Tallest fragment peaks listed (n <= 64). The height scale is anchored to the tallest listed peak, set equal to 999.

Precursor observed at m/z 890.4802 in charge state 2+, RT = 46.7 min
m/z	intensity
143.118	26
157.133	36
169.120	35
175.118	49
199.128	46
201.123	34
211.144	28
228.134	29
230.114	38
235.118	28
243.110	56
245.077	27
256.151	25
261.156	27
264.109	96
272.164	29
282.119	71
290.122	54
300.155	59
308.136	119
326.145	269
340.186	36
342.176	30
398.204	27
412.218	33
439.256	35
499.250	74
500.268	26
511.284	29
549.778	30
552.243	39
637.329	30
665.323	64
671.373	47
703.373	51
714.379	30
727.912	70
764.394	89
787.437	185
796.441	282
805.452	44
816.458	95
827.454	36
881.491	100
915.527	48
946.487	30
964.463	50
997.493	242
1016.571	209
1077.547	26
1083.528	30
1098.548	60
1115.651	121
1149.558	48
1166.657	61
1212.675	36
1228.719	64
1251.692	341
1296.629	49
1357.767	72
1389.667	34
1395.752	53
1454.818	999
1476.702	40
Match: STHPELVTVIEQALSR
Chance of being right: 99%
Mods: none; Share of listed intensity explained: 60%
Identified fragments: {"y1": 175.118, "y6": 703.373, "y7": 816.458, "y8": 915.527, "y9": 1016.571, "y10": 1115.651, "y11": 1228.719, "y12": 1357.767, "y13": 1454.818, "y13++": 727.912, "y14++": 796.441, "b3": 326.145, "b5": 552.243, "b6": 665.323, "b7": 764.394, "y9-NH3++": 500.268, "y14-H2O++": 787.437, "b3-H2O": 308.136, "b9-H2O": 946.487, "a6": 637.329, "precursor-H2O++": 881.491, "internal VT": 201.123, "internal HP": 235.118, "internal PEL": 340.186, "internal PELV": 439.256}

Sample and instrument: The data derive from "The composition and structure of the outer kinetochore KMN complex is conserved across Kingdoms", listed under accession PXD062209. The origin of the sample is Arabidopsis thaliana. Affinity purification coupled to mass spectrometry in Arabidopsis cell suspension cultures was used to define the composition of the outer kinetochore KMN complex in plants. DSN1, CSM1 (N- and C-terminal GSrhino fusions) and KNL1 (N-terminal fusion) served as baits, each purified in triplicate. Interactors were filtered against a large control AP-MS dataset of non-related baits. Sample details: material: cell suspension culture; extract: GSrhino affinity purification, on-bead digest. enzyme=trypsin. Instrument of acquisition: Q Exactive.